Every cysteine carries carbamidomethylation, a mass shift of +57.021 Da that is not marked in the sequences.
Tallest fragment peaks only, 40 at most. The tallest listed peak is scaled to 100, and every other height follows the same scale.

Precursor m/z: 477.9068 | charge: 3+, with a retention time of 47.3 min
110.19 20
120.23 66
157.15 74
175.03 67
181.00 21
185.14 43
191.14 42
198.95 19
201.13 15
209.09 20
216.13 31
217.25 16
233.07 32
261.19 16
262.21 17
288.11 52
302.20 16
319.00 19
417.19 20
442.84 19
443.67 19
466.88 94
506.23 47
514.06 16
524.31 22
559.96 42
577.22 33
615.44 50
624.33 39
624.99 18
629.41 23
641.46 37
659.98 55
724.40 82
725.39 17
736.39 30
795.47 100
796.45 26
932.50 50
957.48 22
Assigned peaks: 175.03 y1+ +R; 577.22 y5+; 724.40 y6+ +F; 795.47 y7+ +A; 932.50 y8+ +H; 466.88 y8++; 559.96 y10++ +SV; 624.33 y11++ +E; 659.98 y12++ +A; 185.14 b2+ +LA; 201.13 b4++ +ES; 506.23 b10++; 629.41 b12++ +MD; 157.15 a2+ or y1-H2O+; 110.19 immonium H; 120.23 immonium F; 725.39 y6+ 13C; 796.45 y7+ 13C
Best candidate: LAESVHAFVGMDR
Estimated probability: 0.99
Modifications: none | Molecular formula: C62H98N18O19S | Precursor error: +0.7 ppm | Measured neutral mass: 1430.699 Da | Residues the ladder does not order: V9-G10, M11-D12

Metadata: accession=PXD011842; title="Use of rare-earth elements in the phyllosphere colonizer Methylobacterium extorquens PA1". The analysed material came from Methylorubrum extorquens PA1. Recorded for this sample: strain: PA1; material: bacterial cells. Proteins were proteolysed with trypsin. Spectra were recorded on Orbitrap Fusion using HCD fragmentation. Low-resolution MS/MS; allow 0.5 m/z on fragment masses.